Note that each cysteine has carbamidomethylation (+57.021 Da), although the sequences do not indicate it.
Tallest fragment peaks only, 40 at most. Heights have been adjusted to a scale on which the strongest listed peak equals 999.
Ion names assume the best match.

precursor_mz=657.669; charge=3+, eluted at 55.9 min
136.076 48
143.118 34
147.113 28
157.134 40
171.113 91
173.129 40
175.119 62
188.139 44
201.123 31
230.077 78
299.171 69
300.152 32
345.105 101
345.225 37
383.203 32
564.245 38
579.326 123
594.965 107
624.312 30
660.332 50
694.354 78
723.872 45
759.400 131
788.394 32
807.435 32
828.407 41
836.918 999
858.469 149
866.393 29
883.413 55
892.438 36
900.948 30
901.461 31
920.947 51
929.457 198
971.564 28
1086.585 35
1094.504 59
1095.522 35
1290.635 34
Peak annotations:
| m/z | ion |
|---|---|
| 836.918 | y13^2+ |
| 929.457 | y15^2+ |
| 579.326 | y4 |
| 171.113 | b2 |
| 694.354 | y5 |
| 299.171 | b3 |
| 175.119 | y1 |
| 920.947 | y15-NH3^2+ |
| 136.076 | Y immonium |
| 723.872 | y11^2+ |
| 828.407 | y13-NH3^2+ |
| 892.438 | y14-NH3^2+ |
| 143.118 | a2 |
| 1290.635 | y10 |
| 788.394 | y12^2+ |
| 807.435 | y6 |
| 383.203 | int. PER |
| 900.948 | y14^2+ |
Rank 1: LGQPERPQEELDYLQR, probability 99%
Modified residues: none
Elemental formula: C85H135N25O29
Matched intensity: 63%
Precursor neutral mass: 1969.985 Da
Residues whose order the peaks leave open: P7-E10, Y13-Q15

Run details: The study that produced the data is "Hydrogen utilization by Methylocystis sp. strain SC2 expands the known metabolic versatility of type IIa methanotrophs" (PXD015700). organism=Methylocystis hydrogenophila. Conditions of this sample: strain: SC2; material: cells. Protease: trypsin. Mass spectrometer used: Q Exactive.